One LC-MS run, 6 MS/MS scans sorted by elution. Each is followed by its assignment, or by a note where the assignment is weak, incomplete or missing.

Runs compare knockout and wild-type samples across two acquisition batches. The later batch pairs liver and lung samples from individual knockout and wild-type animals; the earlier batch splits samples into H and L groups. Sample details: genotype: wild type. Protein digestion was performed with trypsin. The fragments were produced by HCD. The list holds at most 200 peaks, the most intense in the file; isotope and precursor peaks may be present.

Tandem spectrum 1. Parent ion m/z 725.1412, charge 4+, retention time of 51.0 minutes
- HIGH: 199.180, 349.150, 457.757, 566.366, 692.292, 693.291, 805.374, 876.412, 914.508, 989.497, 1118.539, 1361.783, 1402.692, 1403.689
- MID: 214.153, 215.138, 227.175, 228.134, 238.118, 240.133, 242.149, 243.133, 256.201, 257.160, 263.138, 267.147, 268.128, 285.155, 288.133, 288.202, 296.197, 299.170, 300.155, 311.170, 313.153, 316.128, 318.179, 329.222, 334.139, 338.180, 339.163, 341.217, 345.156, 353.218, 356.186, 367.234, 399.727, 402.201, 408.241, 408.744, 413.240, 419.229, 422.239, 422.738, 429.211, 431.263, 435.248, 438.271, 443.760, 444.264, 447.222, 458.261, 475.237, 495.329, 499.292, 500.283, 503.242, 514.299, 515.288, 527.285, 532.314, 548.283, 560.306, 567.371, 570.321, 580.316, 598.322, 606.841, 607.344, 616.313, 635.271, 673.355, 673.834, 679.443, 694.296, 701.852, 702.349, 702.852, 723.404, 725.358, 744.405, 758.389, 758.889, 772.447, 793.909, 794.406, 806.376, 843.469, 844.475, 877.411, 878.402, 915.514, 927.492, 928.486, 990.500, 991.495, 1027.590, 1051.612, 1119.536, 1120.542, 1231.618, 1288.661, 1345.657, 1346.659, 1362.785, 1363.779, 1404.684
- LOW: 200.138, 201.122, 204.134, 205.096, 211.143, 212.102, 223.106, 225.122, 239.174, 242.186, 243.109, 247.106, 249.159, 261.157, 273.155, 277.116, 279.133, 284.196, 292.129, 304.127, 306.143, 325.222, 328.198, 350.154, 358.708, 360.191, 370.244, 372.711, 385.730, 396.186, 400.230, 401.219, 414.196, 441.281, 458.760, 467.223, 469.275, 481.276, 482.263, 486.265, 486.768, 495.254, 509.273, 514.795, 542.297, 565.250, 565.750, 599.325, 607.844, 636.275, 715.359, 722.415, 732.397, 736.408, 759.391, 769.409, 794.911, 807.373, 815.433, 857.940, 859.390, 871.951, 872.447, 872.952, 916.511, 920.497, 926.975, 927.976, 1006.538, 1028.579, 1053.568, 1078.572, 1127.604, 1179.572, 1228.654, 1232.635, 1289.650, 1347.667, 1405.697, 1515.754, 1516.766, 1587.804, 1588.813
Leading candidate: [+57.0215]-YQKPVVAAIQGVALGGGLELALGC[+57.0215]HYR (0.70)
Labelled peaks:
338.180 y2
475.237 y3
635.271 y4
692.292 y5
805.374 y6
876.412 y7
989.497 y8
495.254 y8^2
1118.539 y9
1231.618 y10
616.313 y10^2
1345.657 y12
1402.692 y13
701.852 y13^2
1515.754 y14
758.389 y14^2
793.909 y15^2
871.951 y17^2
349.150 b2
843.469 b7
422.239 b7^2
914.508 b8
457.757 b8^2
1027.590 b9
514.299 b9^2
606.841 b11^2
859.390 y7-NH3
926.975 y18-H2O^2
413.240 b7-H2O^2
598.322 b11-NH3^2
214.153 internal-IQ-CO
215.138 internal-LE-CO
225.122 internal-LE-H2O
228.134 internal-GVA
242.149 internal-IQ
243.133 internal-LE
257.160 internal-QK
284.196 internal-VAL
285.155 internal-QGV
296.197 internal-PVV
299.170 internal-IQG
300.155 internal-GLE
325.222 internal-KPV
341.217 internal-VVAA
367.234 internal-PVVA
438.271 internal-PVVAA
350.154 b2 M+1
422.738 b7^2 M+1
458.261 b8^2 M+1
458.760 b8^2 M+2
607.344 b11^2 M+1
607.844 b11^2 M+2
636.275 y4 M+1
693.291 y5 M+1
694.296 y5 M+2
702.349 y13^2 M+1
702.852 y13^2 M+2
758.889 y14^2 M+1
759.391 y14^2 M+2
794.406 y15^2 M+1
794.911 y15^2 M+2
806.376 y6 M+1
807.373 y6 M+2
844.475 b7 M+1
872.447 y17^2 M+1
872.952 y17^2 M+2
877.411 y7 M+1
915.514 b8 M+1
916.511 b8 M+2
990.500 y8 M+1
991.495 y8 M+2
1119.536 y9 M+1
1120.542 y9 M+2
1346.659 y12 M+1
1347.667 y12 M+2
1403.689 y13 M+1
1404.684 y13 M+2
1405.697 y13 M+3
1516.766 y14 M+1

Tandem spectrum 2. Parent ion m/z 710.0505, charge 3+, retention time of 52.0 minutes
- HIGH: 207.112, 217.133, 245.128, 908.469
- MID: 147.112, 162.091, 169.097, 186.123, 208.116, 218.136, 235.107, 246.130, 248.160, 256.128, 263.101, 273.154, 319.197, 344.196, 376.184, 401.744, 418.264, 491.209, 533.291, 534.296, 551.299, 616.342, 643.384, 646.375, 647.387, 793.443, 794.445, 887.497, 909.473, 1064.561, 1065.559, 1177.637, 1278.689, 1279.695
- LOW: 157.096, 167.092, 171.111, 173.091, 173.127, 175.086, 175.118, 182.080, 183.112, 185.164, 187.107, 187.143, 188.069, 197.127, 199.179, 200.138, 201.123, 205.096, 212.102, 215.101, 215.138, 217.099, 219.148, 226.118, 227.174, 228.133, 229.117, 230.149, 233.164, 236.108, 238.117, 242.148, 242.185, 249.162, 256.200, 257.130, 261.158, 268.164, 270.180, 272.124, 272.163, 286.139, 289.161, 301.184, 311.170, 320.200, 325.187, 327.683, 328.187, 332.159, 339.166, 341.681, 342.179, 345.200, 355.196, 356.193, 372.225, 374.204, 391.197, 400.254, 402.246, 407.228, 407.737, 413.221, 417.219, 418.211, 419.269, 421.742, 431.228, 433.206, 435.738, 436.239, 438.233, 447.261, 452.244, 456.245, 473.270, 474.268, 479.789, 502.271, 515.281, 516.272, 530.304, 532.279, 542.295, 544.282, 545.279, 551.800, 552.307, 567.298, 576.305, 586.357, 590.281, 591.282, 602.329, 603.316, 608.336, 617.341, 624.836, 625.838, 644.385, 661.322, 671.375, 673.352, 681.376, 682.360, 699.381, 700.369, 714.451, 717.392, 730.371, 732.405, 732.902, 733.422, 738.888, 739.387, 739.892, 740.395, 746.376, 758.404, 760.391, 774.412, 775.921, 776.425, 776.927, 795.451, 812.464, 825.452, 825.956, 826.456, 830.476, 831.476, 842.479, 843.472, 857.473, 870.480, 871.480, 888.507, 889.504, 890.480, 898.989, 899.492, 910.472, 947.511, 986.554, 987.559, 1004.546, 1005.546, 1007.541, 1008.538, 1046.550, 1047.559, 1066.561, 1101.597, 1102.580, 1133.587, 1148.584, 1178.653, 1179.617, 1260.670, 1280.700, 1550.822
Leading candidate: SFPFVSK[+57.0215]TLGVDFIDVATK (0.90)
Labelled peaks:
147.112 y1
248.160 y2
319.197 y3
418.264 y4
533.291 y5
646.375 y6
793.443 y7
908.469 y8
1007.541 y9
1177.637 y11
1278.689 y12
732.405 y13^2
775.921 y14^2
825.452 y15^2
898.989 y16^2
947.511 y17^2
235.107 b2
332.159 b3
230.149 y2-H2O
301.184 y3-H2O
400.254 y4-H2O
201.123 y4-NH3^2
515.281 y5-H2O
1260.670 y12-H2O
890.480 y16-NH3^2
217.099 b2-H2O
207.112 a2
1064.561 p^2
157.096 internal-GV
169.097 internal-VS-H2O
171.111 internal-LG
173.091 internal-AT
187.107 internal-VS
187.143 internal-TL-CO
197.127 internal-TL-H2O
215.101 internal-VD
215.138 internal-TL
217.133 internal-FP-CO
229.117 internal-ID
233.164 internal-FI-CO
245.128 internal-FP
261.158 internal-FI
263.101 internal-DF
270.180 internal-LGV
272.124 internal-GVD
273.154 internal-SK[+57.0215]
286.139 internal-DVA
328.187 internal-IDV
344.196 internal-PFV
356.193 internal-SK[+57.0215]T-H2O
372.225 internal-VSK[+57.0215]
374.204 internal-SK[+57.0215]T
376.184 internal-DFI
431.228 internal-PFVS
473.270 internal-VSK[+57.0215]T
491.209 internal-DFID
616.342 internal-PFVSK[+57.0215]
717.392 internal-PFVSK[+57.0215]T
208.116 a2 M+1
218.136 internal-FP-CO M+1
236.108 b2 M+1
246.130 internal-FP M+1
249.162 y2 M+1
320.200 y3 M+1
345.200 internal-PFV M+1
419.269 y4 M+1
534.296 y5 M+1
617.341 internal-PFVSK[+57.0215] M+1
732.902 y13^2 M+1
776.425 y14^2 M+1
776.927 y14^2 M+2
794.445 y7 M+1
795.451 y7 M+2
825.956 y15^2 M+1
826.456 y15^2 M+2
909.473 y8 M+1
910.472 y8 M+2
1008.538 y9 M+1
1279.695 y12 M+1
1280.700 y12 M+2

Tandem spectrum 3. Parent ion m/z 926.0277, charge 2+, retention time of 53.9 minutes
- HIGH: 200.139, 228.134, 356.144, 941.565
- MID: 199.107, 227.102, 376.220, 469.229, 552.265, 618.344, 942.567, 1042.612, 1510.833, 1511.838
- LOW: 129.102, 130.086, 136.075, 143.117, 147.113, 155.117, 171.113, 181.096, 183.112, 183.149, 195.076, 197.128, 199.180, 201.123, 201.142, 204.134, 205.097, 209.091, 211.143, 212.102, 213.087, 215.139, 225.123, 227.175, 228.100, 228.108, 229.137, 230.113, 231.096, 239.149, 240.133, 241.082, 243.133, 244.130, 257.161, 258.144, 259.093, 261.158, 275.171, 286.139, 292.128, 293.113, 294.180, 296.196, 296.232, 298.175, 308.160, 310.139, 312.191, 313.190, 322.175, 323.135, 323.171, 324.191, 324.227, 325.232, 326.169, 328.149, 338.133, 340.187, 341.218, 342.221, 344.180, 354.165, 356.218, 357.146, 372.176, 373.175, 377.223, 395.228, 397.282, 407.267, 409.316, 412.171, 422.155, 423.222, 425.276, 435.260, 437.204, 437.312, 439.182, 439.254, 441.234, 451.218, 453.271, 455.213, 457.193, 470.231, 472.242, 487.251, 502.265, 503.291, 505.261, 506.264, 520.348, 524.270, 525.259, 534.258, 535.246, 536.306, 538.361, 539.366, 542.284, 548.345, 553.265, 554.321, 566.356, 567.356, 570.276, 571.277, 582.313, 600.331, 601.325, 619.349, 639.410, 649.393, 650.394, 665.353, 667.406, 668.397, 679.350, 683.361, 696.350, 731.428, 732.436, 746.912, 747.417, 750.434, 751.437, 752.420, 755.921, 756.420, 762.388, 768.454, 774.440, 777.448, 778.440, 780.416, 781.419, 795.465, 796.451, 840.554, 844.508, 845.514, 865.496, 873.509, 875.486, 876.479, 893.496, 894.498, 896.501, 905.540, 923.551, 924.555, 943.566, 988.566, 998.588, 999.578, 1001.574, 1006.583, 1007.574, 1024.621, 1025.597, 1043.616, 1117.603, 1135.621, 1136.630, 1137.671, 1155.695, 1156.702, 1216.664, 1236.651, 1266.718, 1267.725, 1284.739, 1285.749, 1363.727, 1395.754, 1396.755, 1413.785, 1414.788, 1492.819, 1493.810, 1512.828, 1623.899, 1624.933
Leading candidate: [+57.0215]-GLLPEELTPLILETQK (0.75)
Labelled peaks:
147.113 y1
275.171 y2
376.220 y3
505.261 y4
618.344 y5
731.428 y6
844.508 y7
941.565 y8
1042.612 y9
1155.695 y10
1284.739 y11
1413.785 y12
1510.833 y13
755.921 y13^2
228.134 b2
341.218 b3
696.350 b6
129.102 y1-H2O
130.086 y1-NH3
257.161 y2-H2O
258.144 y2-NH3
487.251 y4-H2O
600.331 y5-H2O
923.551 y8-H2O
1266.718 y11-H2O
1492.819 y13-H2O
1493.810 y13-NH3
746.912 y13-H2O^2
200.139 a2
171.113 internal-TP-CO
181.096 internal-TP-H2O
183.149 internal-LP-CO
197.128 internal-LT-H2O
199.107 internal-TP
199.180 internal-LL-CO
209.091 internal-PE-H2O
211.143 internal-LP
212.102 internal-TQ-H2O
213.087 internal-ET-H2O
215.139 internal-LT
225.123 internal-EL-H2O
227.102 internal-PE
227.175 internal-LL
230.113 internal-TQ
231.096 internal-ET
241.082 internal-EE-H2O
243.133 internal-EL
259.093 internal-EE
294.180 internal-LTP-H2O
312.191 internal-LTP
322.175 internal-LPE-H2O
324.227 internal-LLP
326.169 internal-ELT-H2O
338.133 internal-PEE-H2O
340.187 internal-LPE
344.180 internal-ELT
354.165 internal-EEL-H2O
356.144 internal-PEE
356.218 internal-ILE
372.176 internal-EEL
425.276 internal-LTPL
437.312 internal-PLIL
441.234 internal-ELTP
453.271 internal-LLPE
469.229 internal-LPEE
472.242 internal-LETQ
566.356 internal-PLILE
570.276 internal-PEELT
667.406 internal-PLILET
201.142 a2 M+1
228.108 internal-PE M+1
229.137 b2 M+1
325.232 internal-LLP M+1
342.221 b3 M+1
357.146 internal-PEE M+1
377.223 y3 M+1
470.231 internal-LPEE M+1
506.264 y4 M+1
567.356 internal-PLILE M+1
571.277 internal-PEELT M+1
619.349 y5 M+1
732.436 y6 M+1
747.417 y13-H2O^2 M+1
756.420 y13^2 M+1
845.514 y7 M+1
924.555 y8-H2O M+1
942.567 y8 M+1
943.566 y8 M+2
1043.616 y9 M+1
1156.702 y10 M+1
1267.725 y11-H2O M+1
1285.749 y11 M+1
1414.788 y12 M+1
1511.838 y13 M+1
1512.828 y13 M+2

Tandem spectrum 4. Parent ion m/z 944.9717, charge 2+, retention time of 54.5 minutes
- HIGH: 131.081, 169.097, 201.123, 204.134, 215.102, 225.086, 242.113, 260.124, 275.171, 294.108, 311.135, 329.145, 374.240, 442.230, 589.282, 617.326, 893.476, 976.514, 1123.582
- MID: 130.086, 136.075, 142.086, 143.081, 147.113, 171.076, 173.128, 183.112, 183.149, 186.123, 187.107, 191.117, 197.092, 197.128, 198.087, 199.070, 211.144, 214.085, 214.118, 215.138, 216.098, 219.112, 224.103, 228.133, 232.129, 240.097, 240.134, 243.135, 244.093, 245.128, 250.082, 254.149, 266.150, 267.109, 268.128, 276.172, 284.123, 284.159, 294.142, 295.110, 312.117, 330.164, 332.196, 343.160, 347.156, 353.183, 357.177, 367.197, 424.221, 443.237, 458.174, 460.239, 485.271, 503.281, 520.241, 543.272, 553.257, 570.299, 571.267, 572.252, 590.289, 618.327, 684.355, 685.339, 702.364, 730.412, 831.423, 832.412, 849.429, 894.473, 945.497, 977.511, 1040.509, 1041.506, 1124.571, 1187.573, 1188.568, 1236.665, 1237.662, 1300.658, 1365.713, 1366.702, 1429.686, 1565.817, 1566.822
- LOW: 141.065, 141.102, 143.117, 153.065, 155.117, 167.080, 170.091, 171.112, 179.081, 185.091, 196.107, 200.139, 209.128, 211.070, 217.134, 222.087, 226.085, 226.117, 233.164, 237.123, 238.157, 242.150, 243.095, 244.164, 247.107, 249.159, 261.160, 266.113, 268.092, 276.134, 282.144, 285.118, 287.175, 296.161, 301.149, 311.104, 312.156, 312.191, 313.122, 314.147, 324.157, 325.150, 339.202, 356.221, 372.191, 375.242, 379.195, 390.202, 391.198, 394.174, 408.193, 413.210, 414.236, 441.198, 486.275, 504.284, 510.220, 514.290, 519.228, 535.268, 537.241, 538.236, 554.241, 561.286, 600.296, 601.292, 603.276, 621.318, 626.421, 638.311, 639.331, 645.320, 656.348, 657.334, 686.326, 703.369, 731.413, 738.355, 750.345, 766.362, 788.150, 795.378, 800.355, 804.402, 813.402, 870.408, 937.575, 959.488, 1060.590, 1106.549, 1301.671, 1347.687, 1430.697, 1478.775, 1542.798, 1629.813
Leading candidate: [+57.0215]-TTSLELFM[+15.9949]YLNEVAGK (0.65)
Labelled peaks:
147.113 y1
204.134 y2
275.171 y3
374.240 y4
503.281 y5
617.326 y6
730.412 y7
893.476 y8
1040.509 y9
1187.573 y10
1300.658 y11
1429.686 y12
1542.798 y13
1629.813 y14
260.124 b2
347.156 b3
460.239 b4
589.282 b5
702.364 b6
849.429 b7
130.086 y1-NH3
186.123 y2-H2O
187.107 y2-NH3
485.271 y5-H2O
600.296 y6-NH3
976.514 y9-CH4SO
1123.582 y10-CH4SO
1236.665 y11-CH4SO
1565.817 y14-CH4SO
242.113 b2-H2O
329.145 b3-H2O
442.230 b4-H2O
571.267 b5-H2O
684.355 b6-H2O
831.423 b7-H2O
131.081 a1
232.129 a2
561.286 a5
143.117 internal-VA-CO
171.112 internal-VA
173.128 internal-SL-CO
183.112 internal-SL-H2O
200.139 internal-LN-CO
201.123 internal-SL
215.138 internal-LE-CO
216.098 internal-NE-CO
228.133 internal-LN
233.164 internal-LF-CO
243.135 internal-LE
244.093 internal-NE
261.160 internal-LF
295.110 internal-FM[+15.9949]
311.104 internal-M[+15.9949]Y
312.156 internal-SLE-H2O
325.150 internal-NEV-H2O
330.164 internal-SLE
343.160 internal-NEV
357.177 internal-LNE
372.191 internal-ELF-H2O
390.202 internal-ELF
391.198 internal-YLN
408.193 internal-LFM[+15.9949]
458.174 internal-FM[+15.9949]Y
520.241 internal-YLNE
538.236 internal-M[+15.9949]YLN
136.075 Y immonium
276.172 y3 M+1
375.242 y4 M+1
443.237 b4-H2O M+1
486.275 y5-H2O M+1
504.284 y5 M+1
590.289 b5 M+1
618.327 y6 M+1
703.369 b6 M+1
731.413 y7 M+1
894.473 y8 M+1
977.511 y9-CH4SO M+1
1041.506 y9 M+1
1188.568 y10 M+1
1237.662 y11-CH4SO M+1
1301.671 y11 M+1
1430.697 y12 M+1
1566.822 y14-CH4SO M+1

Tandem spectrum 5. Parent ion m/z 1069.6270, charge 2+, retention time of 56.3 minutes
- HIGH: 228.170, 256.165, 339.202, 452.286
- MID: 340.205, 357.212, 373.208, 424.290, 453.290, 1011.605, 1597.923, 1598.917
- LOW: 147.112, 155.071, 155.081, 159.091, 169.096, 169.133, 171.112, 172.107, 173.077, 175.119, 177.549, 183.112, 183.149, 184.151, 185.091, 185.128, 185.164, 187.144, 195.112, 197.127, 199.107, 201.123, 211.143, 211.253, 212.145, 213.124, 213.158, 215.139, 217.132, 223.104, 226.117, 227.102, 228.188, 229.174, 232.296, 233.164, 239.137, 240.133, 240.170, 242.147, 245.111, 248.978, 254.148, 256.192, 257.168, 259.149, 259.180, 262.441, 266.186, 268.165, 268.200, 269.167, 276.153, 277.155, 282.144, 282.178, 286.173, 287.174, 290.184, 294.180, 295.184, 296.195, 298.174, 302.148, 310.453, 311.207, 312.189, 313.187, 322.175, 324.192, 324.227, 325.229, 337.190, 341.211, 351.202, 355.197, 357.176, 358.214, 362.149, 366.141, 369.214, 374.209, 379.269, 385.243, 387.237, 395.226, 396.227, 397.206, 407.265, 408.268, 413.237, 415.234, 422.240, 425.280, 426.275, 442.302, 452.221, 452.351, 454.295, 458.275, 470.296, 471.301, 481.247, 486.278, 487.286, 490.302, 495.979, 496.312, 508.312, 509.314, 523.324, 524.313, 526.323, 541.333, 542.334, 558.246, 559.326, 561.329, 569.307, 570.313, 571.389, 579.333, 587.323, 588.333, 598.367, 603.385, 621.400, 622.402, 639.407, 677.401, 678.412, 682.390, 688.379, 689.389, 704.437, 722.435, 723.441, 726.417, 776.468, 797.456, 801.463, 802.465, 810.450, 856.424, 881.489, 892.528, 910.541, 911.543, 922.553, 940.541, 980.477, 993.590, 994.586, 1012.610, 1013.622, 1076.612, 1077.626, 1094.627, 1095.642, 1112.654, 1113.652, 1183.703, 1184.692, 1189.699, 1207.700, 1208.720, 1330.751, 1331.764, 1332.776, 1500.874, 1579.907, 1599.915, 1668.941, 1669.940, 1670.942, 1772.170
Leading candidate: [+57.0215]-VVTIAPGLFATPLLTTLPEK (0.75)
Labelled peaks:
147.112 y1
276.153 y2
373.208 y3
688.379 y6
801.463 y7
1011.605 y9
1112.654 y10
1183.703 y11
1330.751 y12
722.435 y13^2
1500.874 y14
1597.923 y15
1668.941 y16
256.165 b2
357.212 b3
470.296 b4
541.333 b5
355.197 y3-H2O
993.590 y9-H2O
1094.627 y10-H2O
1095.642 y10-NH3
1579.907 y15-H2O
339.202 b3-H2O
452.286 b4-H2O
523.324 b5-H2O
677.401 b7-H2O
228.170 a2
442.302 a4
155.081 internal-PG
169.096 internal-AP
171.112 internal-GL
183.112 internal-VT-H2O
183.149 internal-PL-CO
185.128 internal-IA
187.144 internal-TI-CO
197.127 internal-TI-H2O
199.107 internal-TP
201.123 internal-VT
211.143 internal-PL
215.139 internal-TI
226.117 internal-APG
227.102 internal-PE
268.165 internal-PGL
282.178 internal-IAP
286.173 internal-TIA
294.180 internal-TPL-H2O
312.189 internal-TPL
324.227 internal-PLL
385.243 internal-VTIA
413.237 internal-TTLP
415.234 internal-PGLF
526.323 internal-PLLTT
639.407 internal-PLLTTL
184.151 internal-PL-CO M+1
212.145 internal-PL M+1
229.174 a2 M+1
257.168 b2 M+1
269.167 internal-PGL M+1
287.174 internal-TIA M+1
295.184 internal-TPL-H2O M+1
325.229 internal-PLL M+1
340.205 b3-H2O M+1
341.211 b3-H2O M+2
358.214 b3 M+1
374.209 y3 M+1
453.290 b4-H2O M+1
454.295 b4-H2O M+2
471.301 b4 M+1
542.334 b5 M+1
802.465 y7 M+1
994.586 y9-H2O M+1
1012.610 y9 M+1
1013.622 y9 M+2
1113.652 y10 M+1
1331.764 y12 M+1
1332.776 y12 M+2
1598.917 y15 M+1
1599.915 y15 M+2
1669.940 y16 M+1
1670.942 y16 M+2

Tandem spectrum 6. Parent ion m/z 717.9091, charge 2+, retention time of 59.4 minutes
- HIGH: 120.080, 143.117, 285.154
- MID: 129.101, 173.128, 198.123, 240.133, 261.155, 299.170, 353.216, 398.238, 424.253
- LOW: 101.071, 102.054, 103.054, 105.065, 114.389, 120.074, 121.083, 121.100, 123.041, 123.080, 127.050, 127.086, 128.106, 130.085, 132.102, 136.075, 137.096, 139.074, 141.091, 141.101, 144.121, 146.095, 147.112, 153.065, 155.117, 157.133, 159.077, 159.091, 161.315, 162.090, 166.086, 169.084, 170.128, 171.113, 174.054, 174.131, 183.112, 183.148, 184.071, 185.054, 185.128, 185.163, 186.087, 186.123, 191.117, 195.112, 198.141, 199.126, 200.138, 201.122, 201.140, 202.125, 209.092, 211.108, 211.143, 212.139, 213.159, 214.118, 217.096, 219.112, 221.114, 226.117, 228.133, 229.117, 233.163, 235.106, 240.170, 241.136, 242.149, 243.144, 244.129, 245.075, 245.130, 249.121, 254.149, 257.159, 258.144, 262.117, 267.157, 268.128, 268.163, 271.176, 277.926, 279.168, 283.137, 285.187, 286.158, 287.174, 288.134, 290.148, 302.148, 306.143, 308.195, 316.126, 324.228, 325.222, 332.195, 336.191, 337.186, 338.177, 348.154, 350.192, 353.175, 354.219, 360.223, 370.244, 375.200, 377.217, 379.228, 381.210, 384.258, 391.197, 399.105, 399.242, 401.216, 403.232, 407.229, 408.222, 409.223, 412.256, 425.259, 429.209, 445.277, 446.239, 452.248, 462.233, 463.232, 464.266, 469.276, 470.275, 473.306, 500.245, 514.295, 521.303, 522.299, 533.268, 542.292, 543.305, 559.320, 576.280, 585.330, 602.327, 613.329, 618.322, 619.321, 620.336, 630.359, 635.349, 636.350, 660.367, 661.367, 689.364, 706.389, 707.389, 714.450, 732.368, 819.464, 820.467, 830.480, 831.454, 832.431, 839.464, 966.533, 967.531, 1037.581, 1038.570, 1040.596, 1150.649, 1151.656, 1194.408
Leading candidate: [+57.0215]-LNLAFIANLFNK (0.65)
Labelled peaks:
147.112 y1
261.155 y2
408.222 y3
521.303 y4
635.349 y5
706.389 y6
819.464 y7
966.533 y8
1037.581 y9
1150.649 y10
171.113 b1
285.154 b2
398.238 b3
469.276 b4
129.101 y1-H2O
130.085 y1-NH3
243.144 y2-H2O
244.129 y2-NH3
391.197 y3-NH3
618.322 y5-NH3
689.364 y6-NH3
268.128 b2-NH3
381.210 b3-NH3
452.248 b4-NH3
143.117 a1
257.159 a2
370.244 a3
157.133 internal-LA-CO
185.128 internal-LA
186.087 internal-AN
191.117 internal-AF-CO
200.138 internal-NL-CO
219.112 internal-AF
228.133 internal-NL
262.117 internal-FN
299.170 internal-NLA
332.195 internal-LAF
375.200 internal-NLF
403.232 internal-AFIA
412.256 internal-IANL
445.277 internal-LAFI
446.239 internal-NLAF
120.080 F immonium
121.083 F immonium M+1
144.121 a1 M+1
201.140 internal-NL-CO M+1
245.130 y2-NH3 M+1
286.158 b2 M+1
399.242 b3 M+1
409.223 y3 M+1
470.275 b4 M+1
619.321 y5-NH3 M+1
636.350 y5 M+1
707.389 y6 M+1
820.467 y7 M+1
967.531 y8 M+1
1151.656 y10 M+1